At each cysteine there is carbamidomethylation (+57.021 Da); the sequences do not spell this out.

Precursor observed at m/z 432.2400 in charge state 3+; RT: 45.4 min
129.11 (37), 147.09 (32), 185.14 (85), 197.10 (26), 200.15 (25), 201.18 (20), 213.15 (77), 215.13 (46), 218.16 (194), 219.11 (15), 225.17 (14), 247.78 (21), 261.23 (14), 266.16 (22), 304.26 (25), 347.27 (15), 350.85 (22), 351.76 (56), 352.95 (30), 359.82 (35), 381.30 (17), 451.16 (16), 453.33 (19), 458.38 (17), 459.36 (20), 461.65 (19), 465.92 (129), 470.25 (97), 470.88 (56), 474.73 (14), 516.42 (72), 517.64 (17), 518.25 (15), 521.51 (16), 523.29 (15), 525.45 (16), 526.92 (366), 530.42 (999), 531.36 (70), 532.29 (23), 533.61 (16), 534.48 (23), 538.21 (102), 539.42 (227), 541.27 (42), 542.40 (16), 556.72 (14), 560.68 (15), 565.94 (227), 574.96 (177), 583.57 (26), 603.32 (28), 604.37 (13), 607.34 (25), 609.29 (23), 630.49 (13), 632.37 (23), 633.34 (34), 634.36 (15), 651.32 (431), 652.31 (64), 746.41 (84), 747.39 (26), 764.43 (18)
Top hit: EIIDRHLAEAK (0.99)
Explained intensity: 71%; Cleavages seen: 6 of 10; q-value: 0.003; Protein match: Thiol:disulfide interchange protein (B9G79_14560, A0A1Z3NB67); Protein positions: 250-260; Species: Bdellovibrio bacteriovorus; Order taken from the database: D4-H6, L7-E9
Marked peaks:
129.11 37 y1-H2O
147.09 32 y1
185.14 85 n/a
197.10 26 n/a
200.15 25 y2-H2O
201.18 20 n/a
213.15 77 n/a
215.13 46 a2
218.16 194 y2
219.11 15 n/a
225.17 14 n/a
247.78 21 n/a
261.23 14 n/a
266.16 22 y5(2+)
304.26 25 n/a
347.27 15 n/a
350.85 22 n/a
351.76 56 n/a
352.95 30 n/a
359.82 35 n/a
381.30 17 n/a
451.16 16 n/a
453.33 19 n/a
458.38 17 n/a
459.36 20 n/a
461.65 19 n/a
465.92 129 b8-H2O(2+)
470.25 97 y8(2+)
470.88 56 n/a
474.73 14 n/a
516.42 72 n/a
517.64 17 n/a
518.25 15 n/a
521.51 16 n/a
523.29 15 n/a
525.45 16 n/a
526.92 366 y9(2+)
530.42 999 b9-H2O(2+)
531.36 70 n/a
532.29 23 n/a
533.61 16 n/a
534.48 23 n/a
538.21 102 n/a
539.42 227 b9(2+)
541.27 42 n/a
542.40 16 n/a
556.72 14 n/a
560.68 15 n/a
565.94 227 b10-H2O(2+)
574.96 177 b10(2+)
583.57 26 y10(2+)
603.32 28 n/a
604.37 13 n/a
607.34 25 n/a
609.29 23 b5-H2O
630.49 13 n/a
632.37 23 n/a
633.34 34 n/a
634.36 15 n/a
651.32 431 y6-NH3
652.31 64 y6-NH3 isotope
746.41 84 b6-H2O
747.39 26 n/a
764.43 18 n/a

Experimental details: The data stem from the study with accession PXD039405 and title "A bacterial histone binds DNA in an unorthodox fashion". Conditions of this sample: organism: Bdellovibrio bacteriovorus; material: cells; extract: sucrose gradient top fraction (soluble cytosolic proteins); method: LTQ Orbitrap Velos, CID, 120 min stepped gradient. Enzyme used for proteolysis: trypsin. Tandem mass spectra were obtained by CID. Low-resolution MS/MS; allow 0.5 m/z on fragment masses.